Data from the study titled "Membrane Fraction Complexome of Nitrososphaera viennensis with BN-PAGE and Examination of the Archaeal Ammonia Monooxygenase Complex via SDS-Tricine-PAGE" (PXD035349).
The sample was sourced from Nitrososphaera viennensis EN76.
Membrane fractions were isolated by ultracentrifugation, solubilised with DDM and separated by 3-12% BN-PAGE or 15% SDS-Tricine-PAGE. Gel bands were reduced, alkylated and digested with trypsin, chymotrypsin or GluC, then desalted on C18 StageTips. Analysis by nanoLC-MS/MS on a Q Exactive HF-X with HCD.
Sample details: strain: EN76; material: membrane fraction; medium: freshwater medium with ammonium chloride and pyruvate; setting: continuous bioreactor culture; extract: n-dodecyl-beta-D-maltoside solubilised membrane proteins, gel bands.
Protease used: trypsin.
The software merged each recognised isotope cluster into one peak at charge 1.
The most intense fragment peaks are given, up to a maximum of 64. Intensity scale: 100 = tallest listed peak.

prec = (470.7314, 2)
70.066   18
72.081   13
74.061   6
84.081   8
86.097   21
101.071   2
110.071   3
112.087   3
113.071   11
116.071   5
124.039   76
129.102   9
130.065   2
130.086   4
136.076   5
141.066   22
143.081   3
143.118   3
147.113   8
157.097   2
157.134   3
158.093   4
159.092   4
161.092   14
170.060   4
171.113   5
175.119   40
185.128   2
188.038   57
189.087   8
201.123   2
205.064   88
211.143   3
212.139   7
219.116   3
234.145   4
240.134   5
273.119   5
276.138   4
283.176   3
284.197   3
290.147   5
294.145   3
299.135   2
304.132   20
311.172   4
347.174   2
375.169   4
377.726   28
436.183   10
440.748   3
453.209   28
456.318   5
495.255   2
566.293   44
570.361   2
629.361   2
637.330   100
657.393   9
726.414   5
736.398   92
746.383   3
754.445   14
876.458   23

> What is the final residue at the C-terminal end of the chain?
The residue is arginine (R).

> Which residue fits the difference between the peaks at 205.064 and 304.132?
The gap is 99.068, which matches valine (V), residue mass 99.068.

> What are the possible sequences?
GM(ox)VAIYDR (99%)

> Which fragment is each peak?
72.08 = imm. V, 86.10 = imm. L/I, 112.09 = imm. R-NH3, 136.08 = imm. Y, 141.07 = b_2-CH4SO+, 143.12 = internal VA-CO, 157.13 = internal AI-CO, 158.09 = y_1-NH3+, 171.11 = internal VA, 175.12 = y_1+, 185.13 = internal AI, 205.06 = b_2+, 240.13 = b_3-CH4SO+, 273.12 = y_2-NH3+, 276.14 = a_3+, 284.20 = internal VAI, 290.15 = y_2+, 304.13 = b_3+, 311.17 = b_4-CH4SO+, 347.17 = a_4+, 375.17 = b_4+, 436.18 = y_3-NH3+, 453.21 = y_3+, 566.29 = y_4+, 637.33 = y_5+, 736.40 = y_6+